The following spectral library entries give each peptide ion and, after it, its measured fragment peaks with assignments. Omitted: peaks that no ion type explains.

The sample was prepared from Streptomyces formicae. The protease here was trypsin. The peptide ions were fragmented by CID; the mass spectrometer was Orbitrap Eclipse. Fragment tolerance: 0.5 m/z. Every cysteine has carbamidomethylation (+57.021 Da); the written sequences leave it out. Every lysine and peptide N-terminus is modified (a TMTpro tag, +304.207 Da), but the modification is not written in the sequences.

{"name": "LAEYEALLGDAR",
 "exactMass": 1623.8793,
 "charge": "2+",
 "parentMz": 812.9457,
 "m_z": [1379.8,1207.7,1094.6,246.2,981.5,910.5,418.2,618.4,1007.6,715.5,1380.7,1136.5,803.8,489.4,781.6],
 "int": [10000,6427,3185,2484,2293,2290,1899,1779,1579,1346,1250,1223,1180,976,812],
 "ann": ["b10","y11 or b8","b7","y2","b6","b5","y4","b3","y9","y7","b10 13C","y10","precursor-H2O^2","b2","b4"]}
Probability: 99%

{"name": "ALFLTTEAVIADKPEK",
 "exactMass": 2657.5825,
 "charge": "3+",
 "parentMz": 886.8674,
 "m_z": [991.5,677.4,555.4,1549.9,1224.8,1295.8,1109.8,749.5,678.4,636.5,1151.7,451.3,850.5,1363.8,1550.9,648.4,576.3,1142.2,1408.9,1104.7,1296.8,1364.7,955.6,1225.7,790.4,1085.6,489.2,612.8],
 "int": [10000,8580,7695,3397,2742,2695,2245,1879,1866,1787,1739,1688,1611,1457,1455,1417,1372,1294,1279,1173,1053,958,881,872,844,823,761,756],
 "ann": ["b13^2","y3","y4^2","b12","y5","y6","y4","b4","y3 13C","b3","b8","y1","b5","b10","b12 13C","y6^2","b8^2","y15^2","y7","b15^2","y6 13C","b10 13C","y12^2","y5 13C","y9^2","y14^2","b2","y5^2"]}
Probability: 99%

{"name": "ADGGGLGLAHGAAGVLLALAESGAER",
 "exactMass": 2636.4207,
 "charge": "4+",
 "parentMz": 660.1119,
 "m_z": [602.7,432.2,648.3,719.3,541.3,811.4,519.3,868.1,375.3,304.1,649.2,433.2,720.3],
 "int": [10000,2832,2290,1868,1290,1011,984,808,392,348,280,268,267],
 "ann": ["y19^3","y4","y6","y7","y17^3","y17^2 or b16^2","y5","b17^2","y3","y2","y6 13C","y4 13C","y7 13C"]}
Probability: 99%

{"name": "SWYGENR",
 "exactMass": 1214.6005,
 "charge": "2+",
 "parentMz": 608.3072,
 "m_z": [927.5,599.4,289.1,824.4,418.3,741.4,578.2,1041.5,798.4,392.3,928.4,579.3],
 "int": [10000,8170,4090,2587,2095,1814,1775,1760,1290,890,846,776],
 "ann": ["b5","precursor-H2O^2","y2","y6","y3","b3","b2","b6","b4","b1","b5 13C","b2 13C"]}
Probability: 98%